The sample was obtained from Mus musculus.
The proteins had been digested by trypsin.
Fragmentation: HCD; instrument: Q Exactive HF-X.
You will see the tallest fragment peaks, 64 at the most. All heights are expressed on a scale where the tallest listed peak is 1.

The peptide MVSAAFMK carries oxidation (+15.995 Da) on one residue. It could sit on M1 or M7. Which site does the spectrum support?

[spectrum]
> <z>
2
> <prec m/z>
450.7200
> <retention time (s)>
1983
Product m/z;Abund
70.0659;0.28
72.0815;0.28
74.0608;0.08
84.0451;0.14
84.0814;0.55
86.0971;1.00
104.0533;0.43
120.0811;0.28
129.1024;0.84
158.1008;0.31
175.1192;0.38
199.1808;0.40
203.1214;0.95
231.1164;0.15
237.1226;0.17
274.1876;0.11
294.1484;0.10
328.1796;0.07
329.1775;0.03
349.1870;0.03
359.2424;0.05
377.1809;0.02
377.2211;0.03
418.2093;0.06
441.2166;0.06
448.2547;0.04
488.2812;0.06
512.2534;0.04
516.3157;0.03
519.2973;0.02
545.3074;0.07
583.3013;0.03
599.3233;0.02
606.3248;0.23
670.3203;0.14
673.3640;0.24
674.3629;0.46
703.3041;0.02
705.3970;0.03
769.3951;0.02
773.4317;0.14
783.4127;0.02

The modification is assigned to M7: MVSAAFM(ox)K. With the modification on M7 there is a fit to b2 at 231.1164, y2 at 294.1484 and y6 at 670.3203; with it on M1 there is not.

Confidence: secure
Fragment matches:
- immonium V, 72.0815
- immonium K-NH3, 84.0814
- immonium M, 104.0533
- immonium F, 120.0811
- y1-H2O, 129.1024
- a2, 203.1214
- b2, 231.1164
- y2, 294.1484
- int. SAAF, 377.1809
- y3-CH4SO, 377.2211
- y3, 441.2166
- y4-CH4SO, 448.2547
- y4, 512.2534
- y6-CH4SO, 606.3248
- y6, 670.3203
- y7-CH4SO, 705.3970
- y7, 769.3951